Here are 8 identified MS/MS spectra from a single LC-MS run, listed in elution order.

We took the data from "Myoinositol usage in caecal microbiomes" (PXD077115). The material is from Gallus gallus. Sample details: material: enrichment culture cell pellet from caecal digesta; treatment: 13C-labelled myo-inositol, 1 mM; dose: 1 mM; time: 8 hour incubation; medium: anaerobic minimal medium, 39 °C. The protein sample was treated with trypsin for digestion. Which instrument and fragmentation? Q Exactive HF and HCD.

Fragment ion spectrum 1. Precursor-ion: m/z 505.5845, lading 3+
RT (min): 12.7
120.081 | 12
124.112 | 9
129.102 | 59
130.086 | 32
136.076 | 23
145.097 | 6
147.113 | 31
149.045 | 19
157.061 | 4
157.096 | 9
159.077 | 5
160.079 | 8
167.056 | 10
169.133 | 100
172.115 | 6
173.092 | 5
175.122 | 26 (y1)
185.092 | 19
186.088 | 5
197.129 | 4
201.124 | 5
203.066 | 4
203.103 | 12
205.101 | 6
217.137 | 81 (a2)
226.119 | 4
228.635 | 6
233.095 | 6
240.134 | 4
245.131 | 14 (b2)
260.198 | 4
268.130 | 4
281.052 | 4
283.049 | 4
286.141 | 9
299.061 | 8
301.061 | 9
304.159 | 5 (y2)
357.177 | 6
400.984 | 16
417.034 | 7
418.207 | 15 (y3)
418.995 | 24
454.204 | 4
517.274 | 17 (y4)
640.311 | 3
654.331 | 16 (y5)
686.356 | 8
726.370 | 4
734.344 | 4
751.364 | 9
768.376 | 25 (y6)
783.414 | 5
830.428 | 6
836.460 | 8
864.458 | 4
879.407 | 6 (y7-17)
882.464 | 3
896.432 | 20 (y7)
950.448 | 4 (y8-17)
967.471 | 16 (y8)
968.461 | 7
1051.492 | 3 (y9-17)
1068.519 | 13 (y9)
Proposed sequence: IMTTTAQNHVNER (high, 99%)
Molecular formula: C61H103N21O22S
Monoisotopic mass: 1513.7307 Da
Precursor mass error: +0.6 ppm
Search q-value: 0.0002
Measured neutral mass: 1513.732 Da

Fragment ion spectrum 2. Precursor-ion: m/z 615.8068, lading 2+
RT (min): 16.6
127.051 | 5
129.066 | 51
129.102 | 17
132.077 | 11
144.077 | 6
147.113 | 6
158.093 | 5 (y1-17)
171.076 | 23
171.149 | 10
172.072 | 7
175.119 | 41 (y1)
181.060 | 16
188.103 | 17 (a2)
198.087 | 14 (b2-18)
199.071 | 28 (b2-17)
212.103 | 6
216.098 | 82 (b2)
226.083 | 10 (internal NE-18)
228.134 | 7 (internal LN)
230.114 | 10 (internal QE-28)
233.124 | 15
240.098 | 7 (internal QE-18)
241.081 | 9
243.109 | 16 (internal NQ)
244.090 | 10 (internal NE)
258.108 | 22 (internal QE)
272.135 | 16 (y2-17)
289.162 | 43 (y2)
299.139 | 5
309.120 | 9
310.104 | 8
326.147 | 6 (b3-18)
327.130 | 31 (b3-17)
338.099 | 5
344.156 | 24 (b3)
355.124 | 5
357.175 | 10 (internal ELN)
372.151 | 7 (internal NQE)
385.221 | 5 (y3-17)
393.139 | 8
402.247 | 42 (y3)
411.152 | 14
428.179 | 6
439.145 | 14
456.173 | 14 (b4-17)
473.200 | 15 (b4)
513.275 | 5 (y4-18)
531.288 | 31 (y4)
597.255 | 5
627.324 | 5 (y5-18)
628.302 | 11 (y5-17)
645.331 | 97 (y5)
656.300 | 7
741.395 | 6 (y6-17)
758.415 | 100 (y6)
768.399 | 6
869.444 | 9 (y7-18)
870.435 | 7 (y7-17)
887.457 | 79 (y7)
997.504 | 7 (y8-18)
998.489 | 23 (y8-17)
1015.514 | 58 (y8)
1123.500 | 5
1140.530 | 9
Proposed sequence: TNQELNEINR (high, 99%)
Molecular formula: C49H83N17O20
Monoisotopic mass: 1229.6000 Da
Precursor mass error: -0.8 ppm
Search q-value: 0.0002
Measured neutral mass: 1229.599 Da

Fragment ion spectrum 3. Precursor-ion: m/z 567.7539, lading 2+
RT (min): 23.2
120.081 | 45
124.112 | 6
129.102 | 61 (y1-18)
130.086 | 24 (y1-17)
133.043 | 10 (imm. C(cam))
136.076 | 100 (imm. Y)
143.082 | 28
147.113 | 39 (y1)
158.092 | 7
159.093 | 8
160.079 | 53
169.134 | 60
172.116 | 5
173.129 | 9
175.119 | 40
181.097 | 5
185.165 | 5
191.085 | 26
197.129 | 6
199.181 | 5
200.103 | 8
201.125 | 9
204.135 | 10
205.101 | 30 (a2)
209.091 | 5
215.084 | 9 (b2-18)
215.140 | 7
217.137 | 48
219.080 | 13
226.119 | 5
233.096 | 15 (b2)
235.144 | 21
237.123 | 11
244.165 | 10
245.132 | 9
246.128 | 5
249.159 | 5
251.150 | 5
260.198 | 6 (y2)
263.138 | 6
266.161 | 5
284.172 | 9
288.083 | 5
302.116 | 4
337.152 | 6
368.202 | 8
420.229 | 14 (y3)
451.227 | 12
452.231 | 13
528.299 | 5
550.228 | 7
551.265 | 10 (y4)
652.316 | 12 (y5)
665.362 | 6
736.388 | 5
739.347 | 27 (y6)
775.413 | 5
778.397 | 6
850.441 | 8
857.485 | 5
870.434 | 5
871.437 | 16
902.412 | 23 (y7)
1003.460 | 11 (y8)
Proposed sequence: MTYSTMC[+57.0215]IK (high, 99%)
Molecular formula: C47H79N11O15S3
Monoisotopic mass: 1133.4919 Da
Precursor mass error: +1.2 ppm
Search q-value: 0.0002
Measured neutral mass: 1133.493 Da

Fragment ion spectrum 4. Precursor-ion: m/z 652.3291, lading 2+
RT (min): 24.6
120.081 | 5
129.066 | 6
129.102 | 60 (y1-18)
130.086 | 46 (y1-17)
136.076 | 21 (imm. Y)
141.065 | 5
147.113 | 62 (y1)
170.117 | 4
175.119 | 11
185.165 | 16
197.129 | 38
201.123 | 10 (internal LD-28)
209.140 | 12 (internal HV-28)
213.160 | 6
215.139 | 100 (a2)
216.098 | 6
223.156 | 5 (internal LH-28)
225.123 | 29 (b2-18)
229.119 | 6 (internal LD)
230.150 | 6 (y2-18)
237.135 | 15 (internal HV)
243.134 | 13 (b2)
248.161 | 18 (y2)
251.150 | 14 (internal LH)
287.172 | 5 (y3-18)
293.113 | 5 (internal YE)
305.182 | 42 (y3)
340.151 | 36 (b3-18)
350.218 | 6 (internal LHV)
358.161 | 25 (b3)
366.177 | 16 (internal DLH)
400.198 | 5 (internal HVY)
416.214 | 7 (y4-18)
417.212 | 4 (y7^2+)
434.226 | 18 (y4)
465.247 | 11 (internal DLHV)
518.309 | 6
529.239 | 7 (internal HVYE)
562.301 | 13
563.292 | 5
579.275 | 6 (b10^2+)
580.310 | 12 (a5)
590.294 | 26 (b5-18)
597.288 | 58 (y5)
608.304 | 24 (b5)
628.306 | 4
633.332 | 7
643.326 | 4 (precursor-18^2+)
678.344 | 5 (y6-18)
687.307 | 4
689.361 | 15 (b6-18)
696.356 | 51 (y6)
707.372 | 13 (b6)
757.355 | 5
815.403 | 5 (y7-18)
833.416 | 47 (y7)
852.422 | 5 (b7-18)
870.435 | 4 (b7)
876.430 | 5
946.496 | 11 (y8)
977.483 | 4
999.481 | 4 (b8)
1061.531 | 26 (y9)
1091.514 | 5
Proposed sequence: ELDLHVYEGTK (high, 99%)
Molecular formula: C58H90N14O20
Monoisotopic mass: 1302.6456 Da
Precursor mass error: -1.5 ppm
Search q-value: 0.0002
Measured neutral mass: 1302.644 Da

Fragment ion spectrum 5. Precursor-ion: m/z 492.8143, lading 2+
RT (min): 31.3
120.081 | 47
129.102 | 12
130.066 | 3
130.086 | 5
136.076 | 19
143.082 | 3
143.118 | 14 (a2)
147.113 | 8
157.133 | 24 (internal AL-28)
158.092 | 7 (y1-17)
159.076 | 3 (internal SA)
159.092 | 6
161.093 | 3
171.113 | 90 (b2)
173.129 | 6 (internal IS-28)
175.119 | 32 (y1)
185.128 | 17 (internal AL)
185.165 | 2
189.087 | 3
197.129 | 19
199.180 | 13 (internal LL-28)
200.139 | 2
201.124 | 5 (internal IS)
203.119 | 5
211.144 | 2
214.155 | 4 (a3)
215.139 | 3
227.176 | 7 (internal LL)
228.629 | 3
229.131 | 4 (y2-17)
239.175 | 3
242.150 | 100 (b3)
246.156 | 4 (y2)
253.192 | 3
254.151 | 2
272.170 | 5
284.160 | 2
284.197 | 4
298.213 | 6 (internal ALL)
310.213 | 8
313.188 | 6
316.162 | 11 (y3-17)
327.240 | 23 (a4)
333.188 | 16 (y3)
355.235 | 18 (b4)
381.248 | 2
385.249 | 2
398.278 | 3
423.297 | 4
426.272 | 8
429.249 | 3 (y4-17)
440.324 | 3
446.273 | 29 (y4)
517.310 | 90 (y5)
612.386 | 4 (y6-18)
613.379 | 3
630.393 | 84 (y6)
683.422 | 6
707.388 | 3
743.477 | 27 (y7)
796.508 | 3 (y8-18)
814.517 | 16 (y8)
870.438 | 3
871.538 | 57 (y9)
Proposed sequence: IGALLAISAR (high, 99%)
Molecular formula: C44H81N13O12
Monoisotopic mass: 983.6128 Da
Precursor mass error: +1.3 ppm
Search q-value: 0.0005
Measured neutral mass: 983.614 Da

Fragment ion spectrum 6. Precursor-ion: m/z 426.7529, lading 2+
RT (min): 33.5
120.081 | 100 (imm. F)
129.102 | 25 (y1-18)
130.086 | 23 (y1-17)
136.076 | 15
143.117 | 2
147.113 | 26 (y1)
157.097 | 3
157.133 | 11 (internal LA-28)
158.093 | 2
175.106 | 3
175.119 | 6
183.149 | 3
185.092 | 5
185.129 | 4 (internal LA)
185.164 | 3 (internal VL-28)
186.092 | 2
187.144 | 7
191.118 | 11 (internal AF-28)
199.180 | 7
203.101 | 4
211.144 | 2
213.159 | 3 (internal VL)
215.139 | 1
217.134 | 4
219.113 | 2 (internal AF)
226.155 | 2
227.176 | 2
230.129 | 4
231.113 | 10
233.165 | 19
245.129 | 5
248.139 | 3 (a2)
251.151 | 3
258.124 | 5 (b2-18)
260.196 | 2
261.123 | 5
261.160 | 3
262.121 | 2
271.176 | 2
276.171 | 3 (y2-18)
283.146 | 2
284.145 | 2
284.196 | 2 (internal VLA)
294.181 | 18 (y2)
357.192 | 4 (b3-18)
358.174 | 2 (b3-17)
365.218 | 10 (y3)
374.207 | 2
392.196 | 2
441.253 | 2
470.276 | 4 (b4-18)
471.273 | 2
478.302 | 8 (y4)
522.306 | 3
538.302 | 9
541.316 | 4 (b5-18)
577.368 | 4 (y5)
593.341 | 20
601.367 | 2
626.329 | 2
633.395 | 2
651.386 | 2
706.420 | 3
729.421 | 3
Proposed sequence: QFVLAFK (high, 99%)
Molecular formula: C43H65N9O9
Monoisotopic mass: 851.4905 Da
Precursor mass error: +0.8 ppm
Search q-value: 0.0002
Measured neutral mass: 851.491 Da

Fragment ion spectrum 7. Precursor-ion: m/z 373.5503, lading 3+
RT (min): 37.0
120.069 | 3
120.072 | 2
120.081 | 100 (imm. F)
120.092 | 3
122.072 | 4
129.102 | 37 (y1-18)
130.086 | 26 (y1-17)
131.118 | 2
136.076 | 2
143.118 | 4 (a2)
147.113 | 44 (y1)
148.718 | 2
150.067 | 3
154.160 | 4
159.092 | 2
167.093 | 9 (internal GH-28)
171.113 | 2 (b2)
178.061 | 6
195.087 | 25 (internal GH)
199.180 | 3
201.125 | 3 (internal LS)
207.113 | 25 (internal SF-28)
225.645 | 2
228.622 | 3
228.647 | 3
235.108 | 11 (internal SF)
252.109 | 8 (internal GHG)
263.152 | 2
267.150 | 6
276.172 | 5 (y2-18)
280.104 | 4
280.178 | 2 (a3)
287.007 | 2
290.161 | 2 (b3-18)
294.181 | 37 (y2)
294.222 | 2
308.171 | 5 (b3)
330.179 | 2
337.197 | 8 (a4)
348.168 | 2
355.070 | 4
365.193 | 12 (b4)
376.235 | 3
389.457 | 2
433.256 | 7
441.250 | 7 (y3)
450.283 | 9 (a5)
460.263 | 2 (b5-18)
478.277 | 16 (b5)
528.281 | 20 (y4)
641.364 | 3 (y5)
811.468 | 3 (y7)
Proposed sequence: LGHGLLSFFK (high, 99%)
Molecular formula: C55H83N13O12
Monoisotopic mass: 1117.6284 Da
Precursor mass error: +0.6 ppm
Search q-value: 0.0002
Measured neutral mass: 1117.629 Da

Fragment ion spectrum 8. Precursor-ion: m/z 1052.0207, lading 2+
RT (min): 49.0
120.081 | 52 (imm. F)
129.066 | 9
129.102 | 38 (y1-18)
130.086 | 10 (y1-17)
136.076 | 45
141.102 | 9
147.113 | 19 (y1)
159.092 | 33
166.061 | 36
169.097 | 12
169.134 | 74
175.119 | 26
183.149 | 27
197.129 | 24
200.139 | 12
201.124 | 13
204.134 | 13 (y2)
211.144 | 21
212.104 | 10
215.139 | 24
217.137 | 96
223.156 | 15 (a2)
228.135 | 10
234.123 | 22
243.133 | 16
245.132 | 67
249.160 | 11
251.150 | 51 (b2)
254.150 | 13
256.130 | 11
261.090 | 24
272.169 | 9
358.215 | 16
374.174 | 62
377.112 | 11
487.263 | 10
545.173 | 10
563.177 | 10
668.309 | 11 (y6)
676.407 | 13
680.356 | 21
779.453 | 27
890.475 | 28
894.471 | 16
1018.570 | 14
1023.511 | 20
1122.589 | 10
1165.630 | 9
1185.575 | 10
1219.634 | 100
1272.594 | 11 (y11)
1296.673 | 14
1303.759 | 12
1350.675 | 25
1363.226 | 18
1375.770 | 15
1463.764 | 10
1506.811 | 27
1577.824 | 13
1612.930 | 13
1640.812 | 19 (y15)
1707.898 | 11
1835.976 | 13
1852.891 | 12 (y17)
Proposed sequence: IHPDPGTLSEFLQAFMDGK (fairly high, 90%)
Molecular formula: C95H143N23O29S
Monoisotopic mass: 2102.0143 Da
Precursor mass error: +6.0 ppm
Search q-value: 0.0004
Measured neutral mass: 2102.027 Da